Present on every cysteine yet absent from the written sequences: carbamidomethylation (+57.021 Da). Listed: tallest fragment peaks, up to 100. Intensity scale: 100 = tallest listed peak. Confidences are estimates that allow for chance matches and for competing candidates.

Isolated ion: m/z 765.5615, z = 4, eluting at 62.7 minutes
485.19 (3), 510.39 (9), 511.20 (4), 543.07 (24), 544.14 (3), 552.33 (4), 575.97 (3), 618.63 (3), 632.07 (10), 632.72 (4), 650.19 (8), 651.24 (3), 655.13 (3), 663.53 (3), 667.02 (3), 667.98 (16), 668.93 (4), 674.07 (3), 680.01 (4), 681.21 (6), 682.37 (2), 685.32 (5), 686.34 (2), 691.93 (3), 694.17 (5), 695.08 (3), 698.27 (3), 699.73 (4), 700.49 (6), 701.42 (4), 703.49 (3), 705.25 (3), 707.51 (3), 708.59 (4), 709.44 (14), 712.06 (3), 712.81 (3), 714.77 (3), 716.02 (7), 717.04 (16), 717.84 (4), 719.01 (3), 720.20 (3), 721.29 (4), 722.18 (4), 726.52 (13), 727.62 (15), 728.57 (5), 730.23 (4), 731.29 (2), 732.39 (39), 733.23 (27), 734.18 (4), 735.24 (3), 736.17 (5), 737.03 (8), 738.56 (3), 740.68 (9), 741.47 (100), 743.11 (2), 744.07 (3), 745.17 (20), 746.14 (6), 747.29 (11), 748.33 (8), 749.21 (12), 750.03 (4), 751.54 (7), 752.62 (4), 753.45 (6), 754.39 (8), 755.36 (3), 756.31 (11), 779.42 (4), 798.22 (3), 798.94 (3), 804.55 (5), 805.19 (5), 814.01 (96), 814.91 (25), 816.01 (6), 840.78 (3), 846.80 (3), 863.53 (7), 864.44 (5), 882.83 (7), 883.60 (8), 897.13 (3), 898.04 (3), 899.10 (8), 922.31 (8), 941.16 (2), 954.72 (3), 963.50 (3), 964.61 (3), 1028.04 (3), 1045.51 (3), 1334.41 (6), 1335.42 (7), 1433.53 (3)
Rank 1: AGS[+79.9663]PEQEPEEEAVPELDHES[+79.9663]IGGHEAR
Assignment confidence: 90%
Mods: phosphorylation on S3 and phosphorylation on S20
Formula: C120H185N35O55P2
Share of listed intensity explained: 32%
Backbone bonds with an ion: 2 of 26
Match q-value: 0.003
From protein: Monocarboxylate transporter 3 (Slc16a8, O35308)
Neutral mass: 3058.217 Da
Residues the ladder does not order: A1-Q6, E7-V13, P14-R27
Fragment matches: {"741.47": "precursor-H3PO4++++", "814.01": "y14++", "543.07": "y14+++", "756.31": "y13-H2O++", "632.07": "b6-H2O or b11++", "650.19": "b6", "681.21": "b7-H3PO4", "651.24": "b6 isotope", "1433.53": "b13", "682.37": "b7-H3PO4 isotope"}

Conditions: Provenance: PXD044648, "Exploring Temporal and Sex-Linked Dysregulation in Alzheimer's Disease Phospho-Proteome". Organism of origin: Mus musculus. Hippocampus lysed in 2% SDS with protease/phosphatase inhibitors, FASP digestion with LysC/trypsin, C18 desalting, TiO2 phosphopeptide enrichment; 300 ng injected, randomized; NanoAcquity UPLC with Orbitrap Elite LC-MS/MS. Sample conditions: material: hippocampus; time: 9 months of age; extract: TiO2-enriched phosphopeptides. The proteins had been digested by trypsin. Which instrument and fragmentation? LTQ Orbitrap Elite and CID. Fragment masses are of low resolution, good to about 0.5 m/z.